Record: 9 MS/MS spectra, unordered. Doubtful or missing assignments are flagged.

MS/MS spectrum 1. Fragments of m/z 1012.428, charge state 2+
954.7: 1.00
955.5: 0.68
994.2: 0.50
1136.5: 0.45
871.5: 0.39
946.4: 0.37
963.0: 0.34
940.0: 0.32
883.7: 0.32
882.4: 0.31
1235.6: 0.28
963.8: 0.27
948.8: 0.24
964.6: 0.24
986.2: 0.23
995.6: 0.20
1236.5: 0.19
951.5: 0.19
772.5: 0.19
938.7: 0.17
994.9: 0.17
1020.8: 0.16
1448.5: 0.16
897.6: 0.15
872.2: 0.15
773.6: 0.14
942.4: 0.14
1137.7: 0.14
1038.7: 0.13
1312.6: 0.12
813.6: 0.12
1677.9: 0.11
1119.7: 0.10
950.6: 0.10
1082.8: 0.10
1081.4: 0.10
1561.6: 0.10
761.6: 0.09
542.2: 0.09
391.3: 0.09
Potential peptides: unidentified
Measured neutral mass: 2022.841 Da

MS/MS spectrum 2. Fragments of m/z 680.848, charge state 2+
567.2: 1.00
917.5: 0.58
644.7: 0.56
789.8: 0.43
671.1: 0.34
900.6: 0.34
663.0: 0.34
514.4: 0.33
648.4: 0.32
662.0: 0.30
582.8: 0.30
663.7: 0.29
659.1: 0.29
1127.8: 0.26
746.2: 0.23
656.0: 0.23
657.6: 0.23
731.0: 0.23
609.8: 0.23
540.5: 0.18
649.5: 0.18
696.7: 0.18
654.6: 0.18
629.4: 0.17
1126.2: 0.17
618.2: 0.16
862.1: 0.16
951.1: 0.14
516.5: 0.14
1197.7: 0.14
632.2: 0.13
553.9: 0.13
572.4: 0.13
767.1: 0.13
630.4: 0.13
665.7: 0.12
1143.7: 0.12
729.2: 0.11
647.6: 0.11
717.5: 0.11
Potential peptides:
#1 N[Deamidated]LSQQC[Carbamidomethyl]LNALAK - 80%
#2 NLSQ[Deamidated]QC[Carbamidomethyl]LNALAK - 20%
Positional isomers that this scan does not fully resolve.
Measured neutral mass: 1359.681 Da
Fragment annotation (top candidate):
m/z 516.5: y5
m/z 567.2: y10(2+)
m/z 572.4: b5
m/z 629.4: y6
m/z 789.8: y7
m/z 917.5: y8
m/z 1143.7: b10

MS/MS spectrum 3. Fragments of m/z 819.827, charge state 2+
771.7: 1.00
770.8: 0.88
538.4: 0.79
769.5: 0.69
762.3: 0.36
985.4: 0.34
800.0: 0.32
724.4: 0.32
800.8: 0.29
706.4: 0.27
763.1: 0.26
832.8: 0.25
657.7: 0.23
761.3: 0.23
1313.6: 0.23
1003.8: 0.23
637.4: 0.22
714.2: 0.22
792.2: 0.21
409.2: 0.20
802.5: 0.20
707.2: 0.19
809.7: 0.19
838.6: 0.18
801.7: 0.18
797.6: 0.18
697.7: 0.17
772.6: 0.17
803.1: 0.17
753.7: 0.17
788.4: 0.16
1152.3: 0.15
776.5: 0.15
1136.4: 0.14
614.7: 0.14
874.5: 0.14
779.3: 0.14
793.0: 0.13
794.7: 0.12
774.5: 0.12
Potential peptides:
#1 NLGSDS[Phospho]FNSVEM[Oxidation]SR - 65%
#2 NLGS[Phospho]DSFNSVEM[Oxidation]SR - 30%
Positional isomers that this scan does not fully resolve.
Protein's organism: Arabidopsis thaliana
Measured neutral mass: 1637.639 Da
Fragment annotation (top candidate):
m/z 409.2: y3
m/z 538.4: y4
m/z 637.4: y5
m/z 706.4: y6-18 or y12(2+)
m/z 724.4: y6
m/z 770.8: precursor-98(2+)
m/z 838.6: y7
m/z 985.4: y8
m/z 1152.3: y9
m/z 1313.6: y12-98

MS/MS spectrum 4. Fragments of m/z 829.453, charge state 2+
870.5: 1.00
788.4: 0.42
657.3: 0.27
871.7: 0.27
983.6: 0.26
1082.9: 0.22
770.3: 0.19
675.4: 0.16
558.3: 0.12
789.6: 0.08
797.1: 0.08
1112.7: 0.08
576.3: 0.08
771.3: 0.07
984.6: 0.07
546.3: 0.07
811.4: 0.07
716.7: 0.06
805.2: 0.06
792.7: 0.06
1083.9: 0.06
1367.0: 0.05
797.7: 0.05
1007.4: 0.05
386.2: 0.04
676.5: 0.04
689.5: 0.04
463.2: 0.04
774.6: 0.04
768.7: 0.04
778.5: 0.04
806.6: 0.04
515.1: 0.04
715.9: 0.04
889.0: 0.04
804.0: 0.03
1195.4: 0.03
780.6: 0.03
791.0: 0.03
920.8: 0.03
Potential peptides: unknown
Measured neutral mass: 1656.891 Da

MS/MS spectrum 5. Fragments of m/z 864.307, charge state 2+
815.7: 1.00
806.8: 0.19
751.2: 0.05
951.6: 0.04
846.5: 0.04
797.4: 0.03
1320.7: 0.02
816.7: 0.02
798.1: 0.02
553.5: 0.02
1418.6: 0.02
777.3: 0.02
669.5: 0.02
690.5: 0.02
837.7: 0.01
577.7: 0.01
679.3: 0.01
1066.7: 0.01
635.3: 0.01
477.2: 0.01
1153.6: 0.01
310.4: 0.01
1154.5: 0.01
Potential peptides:
#1 [Acetyl]-SYS[Phospho]DSDSSSHGGEYK - 75%
#2 [Acetyl]-S[Phospho]YSDSDSSSHGGEYK - 20%
Positional isomers that this scan does not fully resolve.
Protein's organism: Arabidopsis thaliana
Measured neutral mass: 1726.599 Da
Fragment annotation (top candidate):
m/z 310.4: y2
m/z 477.2: b4-98
m/z 553.5: y5
m/z 679.3: b6-98
m/z 690.5: y6
m/z 751.2: y14-98(2+)
m/z 815.7: precursor-98(2+)
m/z 951.6: y9
m/z 1320.7: b13-98

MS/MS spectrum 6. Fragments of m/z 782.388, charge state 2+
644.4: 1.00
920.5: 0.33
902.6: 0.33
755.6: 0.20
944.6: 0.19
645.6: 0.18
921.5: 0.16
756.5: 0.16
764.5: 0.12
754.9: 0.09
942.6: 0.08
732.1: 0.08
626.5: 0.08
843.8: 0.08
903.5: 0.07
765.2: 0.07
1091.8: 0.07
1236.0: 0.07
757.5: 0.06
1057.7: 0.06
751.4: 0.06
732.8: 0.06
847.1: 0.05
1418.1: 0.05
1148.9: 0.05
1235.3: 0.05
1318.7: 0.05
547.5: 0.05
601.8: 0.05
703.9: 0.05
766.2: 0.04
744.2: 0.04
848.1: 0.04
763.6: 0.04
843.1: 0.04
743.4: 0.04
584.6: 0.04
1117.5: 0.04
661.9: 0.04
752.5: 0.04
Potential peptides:
#1 GTVASGFTAQPN[Deamidated]GEVK - 99%
Theoretical neutral mass: 1562.7577 Da
Protein's organism: Arabidopsis thaliana
Measured neutral mass: 1562.761 Da
Residues whose order the peaks leave open: G1-A4, A9-Q10, N12-E14
Fragment annotation:
m/z 547.5: y5
m/z 626.5: y6-18
m/z 644.4: y6
m/z 645.6: y6 iso1
m/z 755.6: y7-17
m/z 764.5: a9
m/z 843.8: y8
m/z 902.6: b10-18
m/z 903.5: b10-18 iso1
m/z 920.5: b10
m/z 921.5: b10 iso1
m/z 944.6: y9
m/z 1091.8: y10
m/z 1148.9: y11
m/z 1236.0: y12
m/z 1318.7: b14
m/z 1418.1: b15

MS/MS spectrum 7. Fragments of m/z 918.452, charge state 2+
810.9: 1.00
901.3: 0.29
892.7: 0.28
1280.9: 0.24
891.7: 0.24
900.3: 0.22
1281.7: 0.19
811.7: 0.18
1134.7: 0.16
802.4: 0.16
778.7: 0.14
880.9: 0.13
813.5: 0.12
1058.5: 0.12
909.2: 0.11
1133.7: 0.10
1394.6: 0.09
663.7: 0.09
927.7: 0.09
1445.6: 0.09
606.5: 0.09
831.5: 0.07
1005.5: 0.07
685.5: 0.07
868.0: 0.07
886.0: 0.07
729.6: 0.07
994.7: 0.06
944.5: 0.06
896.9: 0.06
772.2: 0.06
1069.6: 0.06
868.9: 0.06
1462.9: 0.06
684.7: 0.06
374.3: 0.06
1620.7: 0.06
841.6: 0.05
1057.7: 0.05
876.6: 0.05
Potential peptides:
#1 NTPEIFELNN[Deamidated]GTMQVK - 98%
Theoretical neutral mass: 1834.8771 Da
Measured neutral mass: 1834.889 Da
Residues whose order the peaks leave open: N1-T2, P3-E4, I5-F6, T12-M13, Q14-K16
Fragment annotation:
m/z 374.3: y3
m/z 606.5: y5
m/z 663.7: y6
m/z 684.7: b6-18
m/z 685.5: b6-17
m/z 778.7: y7
m/z 810.9: y14(2+)
m/z 813.5: b7-18
m/z 831.5: b7
m/z 892.7: y8
m/z 927.7: b8-17
m/z 944.5: b8
m/z 1005.5: y9
m/z 1058.5: b9
m/z 1134.7: y10
m/z 1394.6: y12
m/z 1445.6: b13-17
m/z 1462.9: b13

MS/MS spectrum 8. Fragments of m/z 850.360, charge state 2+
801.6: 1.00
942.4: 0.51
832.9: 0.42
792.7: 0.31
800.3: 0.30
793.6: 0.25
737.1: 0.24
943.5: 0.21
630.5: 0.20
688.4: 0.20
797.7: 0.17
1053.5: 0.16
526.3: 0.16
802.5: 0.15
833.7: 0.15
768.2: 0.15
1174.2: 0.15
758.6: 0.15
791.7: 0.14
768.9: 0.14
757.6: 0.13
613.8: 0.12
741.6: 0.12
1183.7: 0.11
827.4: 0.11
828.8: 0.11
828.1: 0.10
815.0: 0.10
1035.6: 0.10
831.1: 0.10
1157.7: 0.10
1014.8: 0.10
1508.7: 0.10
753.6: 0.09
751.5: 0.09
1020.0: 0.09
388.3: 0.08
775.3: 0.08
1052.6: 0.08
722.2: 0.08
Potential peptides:
#1 NLC[Carbamidomethyl]ELQSSNQS[Phospho]PSR - 70%
#2 NLC[Carbamidomethyl]ELQSSNQSPS[Phospho]R - 25%
Positional isomers that this scan does not fully resolve.
Protein's organism: Arabidopsis thaliana
Measured neutral mass: 1698.705 Da
Fragment annotation (top candidate):
m/z 388.3: b3
m/z 526.3: y4
m/z 630.5: b5
m/z 737.1: y12(2+)
m/z 741.6: b6-17
m/z 751.5: y6-17
m/z 757.6: y7-98
m/z 758.6: b6
m/z 768.2: y6
m/z 801.6: precursor-98(2+)
m/z 827.4: b7-18
m/z 942.4: y8
m/z 943.5: y8 iso1
m/z 1052.6: y9-18
m/z 1053.5: y9-17
m/z 1157.7: b10-17
m/z 1183.7: y10
m/z 1508.7: b13-17

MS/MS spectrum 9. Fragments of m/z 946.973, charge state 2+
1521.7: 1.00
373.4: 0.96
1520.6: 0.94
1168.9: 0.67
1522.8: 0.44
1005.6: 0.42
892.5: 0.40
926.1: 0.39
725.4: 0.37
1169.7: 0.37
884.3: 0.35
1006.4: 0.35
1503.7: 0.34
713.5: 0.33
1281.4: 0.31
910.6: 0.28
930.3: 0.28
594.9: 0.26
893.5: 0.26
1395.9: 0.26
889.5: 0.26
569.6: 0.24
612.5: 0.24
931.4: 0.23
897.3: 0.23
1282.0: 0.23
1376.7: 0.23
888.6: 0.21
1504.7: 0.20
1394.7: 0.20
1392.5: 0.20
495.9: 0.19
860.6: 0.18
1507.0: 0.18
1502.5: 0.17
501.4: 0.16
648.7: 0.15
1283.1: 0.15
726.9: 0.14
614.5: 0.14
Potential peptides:
#1 N[Deamidated]GVVQLIYNN[Deamidated]QFQPEK - 40%
#2 N[Deamidated]GVVQLIYN[Deamidated]NQFQPEK - 35%
#3 N[Deamidated]GVVQLIYNNQ[Deamidated]FQPEK - 20%
Positional isomers that this scan does not fully resolve.
Protein's organism: Arabidopsis thaliana
Measured neutral mass: 1891.931 Da
Fragment annotation (top candidate):
m/z 373.4: y3
m/z 501.4: y4
m/z 612.5: b6
m/z 648.7: y5
m/z 725.4: b7
m/z 860.6: a8
m/z 888.6: b8
m/z 889.5: y15(2+)
m/z 1005.6: y8
m/z 1168.9: y9
m/z 1169.7: y9 iso1
m/z 1281.4: y10
m/z 1376.7: y11-18
m/z 1394.7: y11
m/z 1520.6: b13
m/z 1521.7: b13 iso1

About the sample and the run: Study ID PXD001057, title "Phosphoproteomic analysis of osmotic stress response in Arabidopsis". In terms of species, the sample is from Arabidopsis thaliana. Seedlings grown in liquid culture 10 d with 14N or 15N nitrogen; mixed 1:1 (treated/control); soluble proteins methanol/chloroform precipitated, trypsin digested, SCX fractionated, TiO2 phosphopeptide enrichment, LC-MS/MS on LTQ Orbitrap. Note that the instrument was LTQ Orbitrap. Fragment tolerance: 0.5 m/z.